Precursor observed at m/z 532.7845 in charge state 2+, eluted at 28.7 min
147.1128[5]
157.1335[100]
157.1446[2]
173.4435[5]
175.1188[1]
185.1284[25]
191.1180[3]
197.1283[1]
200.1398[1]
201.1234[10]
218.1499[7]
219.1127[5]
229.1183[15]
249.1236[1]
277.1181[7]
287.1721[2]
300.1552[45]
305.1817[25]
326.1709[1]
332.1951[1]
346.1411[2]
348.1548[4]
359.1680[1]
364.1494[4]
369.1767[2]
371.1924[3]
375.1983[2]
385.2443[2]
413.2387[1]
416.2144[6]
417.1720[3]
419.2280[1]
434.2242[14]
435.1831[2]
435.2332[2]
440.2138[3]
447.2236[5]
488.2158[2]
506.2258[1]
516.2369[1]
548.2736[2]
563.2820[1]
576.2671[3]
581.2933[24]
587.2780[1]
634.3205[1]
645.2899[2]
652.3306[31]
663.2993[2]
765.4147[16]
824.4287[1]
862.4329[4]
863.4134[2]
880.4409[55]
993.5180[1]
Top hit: AIDLAFESAK, 99%
Modifications: none
Monoisotopic mass: 1063.5550 Da
Matched intensity: 91%
Bond coverage: 9 of 9
Species: Clostridioides difficile
Stretches of unproven order: none
Fragment matches: y1 147.1128; a2 157.1335; b2 185.1284; int AF-28 191.1180; y2-18 200.1398; y2-17 201.1234; y2 218.1499; int AF 219.1127; int ID 229.1183; int FE-28 249.1236; int FE 277.1181; y3-18 287.1721; b3 300.1552; y3 305.1817; int LAF 332.1951; int FES-18 346.1411; int AFE 348.1548; int FES 364.1494; a4 385.2443; b4 413.2387; y4-18 416.2144; y4 434.2242; int DLAF 447.2236; y5-18 563.2820; y5 581.2933; y6-18 634.3205; y6 652.3306; y7 765.4147; y8-18 862.4329; y8-17 863.4134; y8 880.4409; y9 993.5180

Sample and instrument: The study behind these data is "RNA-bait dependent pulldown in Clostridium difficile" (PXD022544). Derived from Clostridioides difficile 630. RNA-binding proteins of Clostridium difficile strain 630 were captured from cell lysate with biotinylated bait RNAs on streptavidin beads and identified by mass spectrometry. Sample details: strain: 630; material: cell lysate; extract: RNA-bait pull-down eluate (streptavidin beads). Enzyme: trypsin. Note that the data were acquired on Orbitrap Fusion with HCD fragmentation.